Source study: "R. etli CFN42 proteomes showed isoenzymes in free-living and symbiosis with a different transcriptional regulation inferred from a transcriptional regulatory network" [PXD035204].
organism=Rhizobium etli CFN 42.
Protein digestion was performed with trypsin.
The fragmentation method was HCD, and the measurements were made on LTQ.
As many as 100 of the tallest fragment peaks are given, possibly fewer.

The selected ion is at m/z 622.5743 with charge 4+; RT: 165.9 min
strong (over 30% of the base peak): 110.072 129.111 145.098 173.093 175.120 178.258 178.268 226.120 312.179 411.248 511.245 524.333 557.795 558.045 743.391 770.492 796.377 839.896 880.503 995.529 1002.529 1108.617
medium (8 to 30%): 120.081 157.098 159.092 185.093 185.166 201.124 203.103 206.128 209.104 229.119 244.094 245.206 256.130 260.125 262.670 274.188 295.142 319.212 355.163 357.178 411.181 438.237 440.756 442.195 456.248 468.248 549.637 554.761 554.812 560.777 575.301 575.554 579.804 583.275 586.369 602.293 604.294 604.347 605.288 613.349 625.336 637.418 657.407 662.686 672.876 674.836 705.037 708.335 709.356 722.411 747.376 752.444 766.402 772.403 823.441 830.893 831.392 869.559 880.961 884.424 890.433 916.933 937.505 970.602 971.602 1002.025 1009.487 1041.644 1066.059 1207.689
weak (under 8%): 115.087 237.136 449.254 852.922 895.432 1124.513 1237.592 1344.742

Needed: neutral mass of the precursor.
2486.268 Da, the result of (m/z minus 1.00728) times 4.

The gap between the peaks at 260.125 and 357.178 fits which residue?
Peak-to-peak difference 97.053; matches proline (P), residue mass 97.053.

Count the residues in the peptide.
23 amino acid residues.

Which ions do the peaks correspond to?
imm(H) = 110.072 | a2 = 145.098 | int SP-CO = 157.098 | b2 = 173.093 | y1 = 175.120 | int SP = 185.093 | int LD-CO = 201.124 | y3 2+ = 206.128 | int PQ = 226.120 | int LD = 229.119 | int VH = 237.136 | int DGA = 244.094 | int ASP = 256.130 | b3 = 260.125 | y4 2+ = 262.670 | y2 = 312.179 | y5 2+ = 319.212 | int PQE = 355.163 | b4 = 357.178 | y3 = 411.248 | y8 2+ = 440.756 | int SPQE = 442.195 | int PQEL = 468.248 | y4 = 524.333 | y10 2+ = 554.812 | y20 4+ = 557.795 | y20 4+ isotope = 558.045 | int PQELD = 583.275 | y11 2+ = 604.347 | y17 3+ = 625.336 | y5 = 637.418 | y12 2+ = 672.876 | b7-H2O = 709.356 | y13 2+ = 722.411 | y20 3+ = 743.391 | y6 = 752.444 | y21 3+ = 772.403 | y8 = 880.503 | y16 2+ = 880.961 | b18-H2O 2+ = 916.933 | y17 2+ = 937.505 | y9 = 995.529 | y18 2+ = 1002.025 | y18 2+ isotope = 1002.529 | y19 2+ = 1066.059 | y10 = 1108.617 | y11 = 1207.689 | y12 = 1344.742

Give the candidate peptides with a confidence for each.
  TASPQELDAMVHVLDGADILVHR	0.99